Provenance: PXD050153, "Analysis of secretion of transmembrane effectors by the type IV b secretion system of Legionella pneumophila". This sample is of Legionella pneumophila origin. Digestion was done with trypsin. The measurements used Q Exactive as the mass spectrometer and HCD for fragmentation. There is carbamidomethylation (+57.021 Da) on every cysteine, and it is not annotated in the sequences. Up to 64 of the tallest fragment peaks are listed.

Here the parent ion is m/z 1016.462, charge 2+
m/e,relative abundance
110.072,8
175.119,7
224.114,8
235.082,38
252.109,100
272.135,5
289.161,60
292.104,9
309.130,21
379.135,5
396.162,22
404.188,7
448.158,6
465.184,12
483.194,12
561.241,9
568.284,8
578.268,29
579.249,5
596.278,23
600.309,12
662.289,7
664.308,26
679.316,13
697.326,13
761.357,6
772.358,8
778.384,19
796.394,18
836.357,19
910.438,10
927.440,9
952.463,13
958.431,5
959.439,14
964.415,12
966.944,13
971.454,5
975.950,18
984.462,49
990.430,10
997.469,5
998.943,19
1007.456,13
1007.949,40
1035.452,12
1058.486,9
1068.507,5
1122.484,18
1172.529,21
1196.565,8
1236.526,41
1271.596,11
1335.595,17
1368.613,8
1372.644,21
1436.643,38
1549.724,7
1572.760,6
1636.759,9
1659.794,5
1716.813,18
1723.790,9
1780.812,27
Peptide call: NHGSSITVNSAQGDLM[Oxidation]DNR (confidence 0.99)
Calculated mass: 2030.9076 Da
Explained intensity: 90%
From protein: Lpg1974 family pore-forming outer membrane protein (O6C86_10850, A0AAP3HGA8)
Residues: 102-120
Annotation: [(110.072, "immonium H"), (175.119, "y1"), (224.114, "a2"), (235.082, "b2-NH3"), (252.109, "b2"), (272.135, "y2-NH3"), (289.161, "y2"), (292.104, "b3-NH3"), (309.130, "b3"), (379.135, "b4-NH3"), (396.162, "b4"), (404.188, "y3"), (465.184, "b5-H2O"), (483.194, "b5"), (568.284, "a6"), (578.268, "b6-H2O"), (579.249, "b6-NH3"), (596.278, "b6"), (600.309, "y5-CH4SO"), (664.308, "y5"), (679.316, "b7-H2O"), (697.326, "b7"), (772.358, "y7-CH4SO"), (778.384, "b8-H2O"), (796.394, "b8"), (836.357, "y7"), (910.438, "b9"), (927.440, "y18-CH4SO++"), (959.439, "y18++"), (964.415, "y8"), (971.454, "y9-CH4SO"), (984.462, "precursor-CH4SO++"), (997.469, "b10"), (1007.456, "precursor-H2O++"), (1007.949, "precursor-NH3++"), (1035.452, "y9"), (1058.486, "y10-CH4SO"), (1068.507, "b11"), (1122.484, "y10"), (1172.529, "y11-CH4SO"), (1196.565, "b12"), (1236.526, "y11"), (1271.596, "y12-CH4SO"), (1335.595, "y12"), (1368.613, "b14"), (1372.644, "y13-CH4SO"), (1436.643, "y13"), (1549.724, "y14"), (1572.760, "y15-CH4SO"), (1636.759, "y15"), (1659.794, "y16-CH4SO"), (1716.813, "y17-CH4SO"), (1723.790, "y16"), (1780.812, "y17")]